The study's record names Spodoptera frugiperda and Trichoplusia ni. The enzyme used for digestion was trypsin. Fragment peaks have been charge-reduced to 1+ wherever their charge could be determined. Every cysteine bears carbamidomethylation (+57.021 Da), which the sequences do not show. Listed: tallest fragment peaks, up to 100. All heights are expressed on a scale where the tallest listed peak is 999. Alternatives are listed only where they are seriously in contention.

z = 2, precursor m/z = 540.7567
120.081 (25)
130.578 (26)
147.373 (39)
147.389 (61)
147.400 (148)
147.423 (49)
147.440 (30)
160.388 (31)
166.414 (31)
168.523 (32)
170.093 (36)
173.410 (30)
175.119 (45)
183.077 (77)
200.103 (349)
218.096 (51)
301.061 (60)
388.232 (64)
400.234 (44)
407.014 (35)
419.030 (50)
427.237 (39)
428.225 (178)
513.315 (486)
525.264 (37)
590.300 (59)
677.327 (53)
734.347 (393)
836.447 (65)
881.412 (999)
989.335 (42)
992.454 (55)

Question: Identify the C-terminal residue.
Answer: R, that is, arginine.

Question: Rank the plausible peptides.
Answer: AQFGSSDNVR
Match probability: 99%

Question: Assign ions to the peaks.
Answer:
m/z 120.081: Imm-F
m/z 175.119: y1
m/z 183.077: b2-NH3
m/z 200.103: b2
m/z 388.232: y3
m/z 590.300: y5
m/z 677.327: y6
m/z 734.347: y7
m/z 881.412: y8
m/z 992.454: y9-NH3

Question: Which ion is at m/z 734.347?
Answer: Peak at m/z 734.347, assigned y7: the last 7 residues (GSSDNVR), charge 1+.

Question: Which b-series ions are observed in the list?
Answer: b2.

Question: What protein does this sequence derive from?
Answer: Golgi-specific brefeldin A-resistance guanine nucleotide exchange factor 1 (LOC118272124, A0A9R0DMM1, Spodoptera frugiperda), residues 1887 to 1896 (shared; other genes: 2).